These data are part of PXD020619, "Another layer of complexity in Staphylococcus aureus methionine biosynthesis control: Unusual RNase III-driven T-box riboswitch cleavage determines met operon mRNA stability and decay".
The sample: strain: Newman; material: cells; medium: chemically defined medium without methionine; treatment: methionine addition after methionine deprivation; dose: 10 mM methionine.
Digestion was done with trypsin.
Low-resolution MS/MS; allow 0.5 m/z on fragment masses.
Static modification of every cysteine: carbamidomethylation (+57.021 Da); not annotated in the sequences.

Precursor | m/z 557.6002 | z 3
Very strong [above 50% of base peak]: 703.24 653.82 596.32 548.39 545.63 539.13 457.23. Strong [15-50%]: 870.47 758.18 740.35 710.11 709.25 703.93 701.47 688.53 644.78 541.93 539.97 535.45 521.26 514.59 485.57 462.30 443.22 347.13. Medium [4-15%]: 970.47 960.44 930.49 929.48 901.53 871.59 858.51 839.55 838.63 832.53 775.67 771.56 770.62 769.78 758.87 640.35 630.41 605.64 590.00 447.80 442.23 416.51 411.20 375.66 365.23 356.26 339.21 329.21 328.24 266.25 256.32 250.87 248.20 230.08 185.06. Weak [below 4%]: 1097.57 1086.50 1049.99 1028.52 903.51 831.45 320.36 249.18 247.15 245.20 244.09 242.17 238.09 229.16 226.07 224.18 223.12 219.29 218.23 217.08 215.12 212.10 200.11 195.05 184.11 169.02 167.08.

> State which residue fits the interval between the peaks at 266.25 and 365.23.
The distance between the peaks is 98.98, which fits the residue mass of valine (V), 99.07.

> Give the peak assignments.
185.06 -> y1 | 329.21 -> y3 | 443.22 -> y4 | 375.66 -> y7²⁺ | 457.23 -> y8²⁺ | 1028.52 -> y9 | 596.32 -> y10²⁺ | 653.82 -> y11²⁺ | 703.24 -> y12²⁺ | 266.25 -> b2 | 365.23 -> b3 | 758.18 -> b6 | 644.78 -> y11-H2O²⁺ | 248.20 -> b2-H2O | 462.30 -> b4-H2O | 740.35 -> b6-H2O | 960.44 -> b8-H2O | 1097.57 -> b9-H2O | 347.13 -> b3-H2O or y6²⁺ | 514.59 -> y9²⁺ or y13³⁺

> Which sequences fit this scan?
EK(+8.01)VDYDYGHINGSR(+10.01), 0.99

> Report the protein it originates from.
Uncharacterized protein (NWMN_1438, A0A0H3K8R8), residues 52 to 65.

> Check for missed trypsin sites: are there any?
No missed sites.

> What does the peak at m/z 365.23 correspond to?
The ion at m/z 365.23 is b3, corresponding to the first 3 residues (EKV), charge 1+.

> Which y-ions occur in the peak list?
y1, y3, y4, y7, y8, y9, y10, y11 and y12.